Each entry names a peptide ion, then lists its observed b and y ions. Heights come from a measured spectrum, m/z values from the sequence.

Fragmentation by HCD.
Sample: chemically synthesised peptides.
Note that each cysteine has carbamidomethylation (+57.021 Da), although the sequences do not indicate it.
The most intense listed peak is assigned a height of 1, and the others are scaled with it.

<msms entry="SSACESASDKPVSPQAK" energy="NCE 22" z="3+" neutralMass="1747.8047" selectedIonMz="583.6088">
<mz>175.071 246.108 363.711 406.139 427.758 485.272 512.206 528.788 530.293 535.182 564.306 607.822 622.214 629.362 672.344 693.251 726.414 752.359 787.878 831.394 895.310</mz>
<intensity>0.289 0.048 0.085 0.068 0.036 0.015 0.026 0.067 0.033 0.033 0.086 0.266 0.016 0.020 0.411 0.022 0.100 0.721 1.000 0.097 0.025</intensity>
<ann>"b2+" "b3+" "y7++" "b4+" "y8++" "y9++" "b10++" "y10++" "y5+" "b5+" "y11++" "y12++" "b6+" "y6+" "y13++" "b7+" "y7+" "y14++" "y15++" "y16++" "b9+"</ann>
</msms>

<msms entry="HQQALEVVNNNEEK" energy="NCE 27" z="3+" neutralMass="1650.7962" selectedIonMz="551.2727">
<mz>147.113 197.595 233.114 266.125 276.155 289.656 354.177 374.167 394.183 403.711 405.198 423.701 453.246 465.220 473.235 519.241 537.757 567.289 578.305 624.310 633.284 688.831 707.347 747.327 806.416 846.395 905.484 945.464 1019.527 1074.506</mz>
<intensity>0.033 0.017 0.094 0.049 0.039 0.091 0.134 0.034 0.098 0.083 0.024 0.097 0.012 0.370 0.036 0.058 0.007 0.011 0.274 0.009 0.173 0.012 1.000 0.911 0.554 0.528 0.054 0.186 0.011 0.105</intensity>
<ann>"y1+" "b3++" "b4++" "b2+" "y2+" "b5++" "b6++" "y6++" "b3+" "b7++" "y3+" "y7++" "b8++" "b4+" "y8++" "y4+" "y9++" "b10++" "b5+" "b11++" "y5+" "b12++" "b6+" "y6+" "b7+" "y7+" "b8+" "y8+" "b9+" "y9+"</ann>
</msms>

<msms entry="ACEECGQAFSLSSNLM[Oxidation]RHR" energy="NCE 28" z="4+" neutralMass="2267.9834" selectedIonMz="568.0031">
<mz>175.119 232.075 312.178 361.118 406.212 421.724 455.235 465.240 478.914 490.160 508.756 565.298 593.951 608.814 650.191 682.349 707.212 717.867 781.896 810.407 835.271 906.308</mz>
<intensity>0.047 0.094 0.008 0.051 0.009 0.011 0.071 0.052 0.011 0.079 0.327 0.329 0.016 1.000 0.087 0.726 0.049 0.547 0.043 0.030 0.123 0.130</intensity>
<ann>"y1+" "b2+" "y2+" "b3+" "y10+++" "y6++" "y11+++" "y7++" "y12+++" "b4+" "y8++" "y9++" "y15+++" "y10++" "b5+" "y11++" "b6+" "y12++" "y13++" "y14++" "b7+" "b8+"</ann>
</msms>

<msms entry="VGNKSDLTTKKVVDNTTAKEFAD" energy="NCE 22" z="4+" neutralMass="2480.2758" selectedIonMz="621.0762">
<mz>134.045 157.097 205.082 352.150 391.190 441.714 495.947 533.962 556.293 567.644 589.976 609.288 625.006 627.670 680.325 685.904 695.023 710.718 714.378 719.365 743.417 759.741 775.736 781.373 783.412 783.420 794.743 800.439 833.936 850.963 882.420 937.005</mz>
<intensity>0.874 0.047 0.264 0.055 0.211 0.066 0.325 0.066 0.093 0.415 0.178 0.290 0.250 0.523 0.721 0.124 0.083 0.211 0.118 0.041 0.167 0.476 0.054 0.660 1.000 1.000 0.087 0.120 0.073 0.129 0.102 0.058</intensity>
<ann>"y1+" "b2+" "y2+" "y3+" "y7++" "y8++" "b14+++" "b15+++" "y15+++" "b16+++" "y16+++" "y5+" "b18+++" "y17+++" "y6+" "b13++" "y19+++" "b20+++" "b7+" "y13++" "b14++" "b21+++" "y21+++" "y7+" "y14++" "b22+++" "y22+++" "b15++" "y15++" "b16++" "y8+" "b18++"</ann>
</msms>

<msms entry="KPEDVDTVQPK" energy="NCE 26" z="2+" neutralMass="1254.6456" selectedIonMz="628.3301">
<mz>147.113 226.155 244.166 355.198 372.224 393.187 442.722 470.225 471.293 506.751 555.277 564.283 569.293 572.340 684.320 687.367 785.368 786.436 884.436 901.463 1012.495 1030.505 1127.558</mz>
<intensity>0.023 0.373 1.000 0.143 0.070 0.010 0.015 0.078 0.011 0.017 0.036 0.764 0.058 0.204 0.190 0.094 0.078 0.112 0.199 0.162 0.761 0.269 0.503</intensity>
<ann>"y1+" "b2+" "y2+" "b3+" "y3+" "b7++" "b8++" "b4+" "y4+" "b9++" "b10++" "y10++" "b5+" "y5+" "b6+" "y6+" "b7+" "y7+" "b8+" "y8+" "b9+" "y9+" "y10+"</ann>
</msms>

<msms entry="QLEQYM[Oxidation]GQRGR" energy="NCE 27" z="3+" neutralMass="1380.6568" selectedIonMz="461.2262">
<mz>175.119 194.624 232.140 242.150 287.164 360.682 371.193 442.214 506.243 570.764 604.280</mz>
<intensity>0.122 0.014 0.029 0.057 0.209 0.229 0.052 0.808 0.636 1.000 0.014</intensity>
<ann>"y1+" "y3++" "y2+" "b2+" "y5++" "y6++" "b3+" "y7++" "y8++" "y9++" "b10++"</ann>
</msms>

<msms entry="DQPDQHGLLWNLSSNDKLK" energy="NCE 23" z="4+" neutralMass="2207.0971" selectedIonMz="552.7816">
<mz>147.113 194.650 244.093 260.197 341.146 352.701 388.292 396.217 402.216 452.759 456.173 502.743 509.780 542.298 584.985 595.783 602.820 617.362 623.327 652.805 655.678 659.362 698.364 704.394 709.347 715.904 744.414 791.426 812.944 876.973 904.510 934.487 1004.480 1018.553</mz>
<intensity>0.007 0.001 0.192 0.001 0.005 0.002 0.004 0.012 0.001 0.008 0.001 0.002 0.013 0.003 0.019 0.002 0.014 0.005 0.015 0.015 1.000 0.011 0.007 0.025 0.002 0.004 0.011 0.047 0.007 0.006 0.011 0.003 0.001 0.006</intensity>
<ann>"y1+" "y3++" "b2+" "y2+" "b3+" "y6++" "y3+" "y7++" "y10+++" "y8++" "b4+" "b9++" "y9++" "y14+++" "y15+++" "b10++" "y10++" "y5+" "y16+++" "b11++" "y17+++" "y11++" "y18+++" "y6+" "b12++" "y12++" "y13++" "y7+" "y14++" "y15++" "y8+" "y16++" "b9+" "y9+"</ann>
</msms>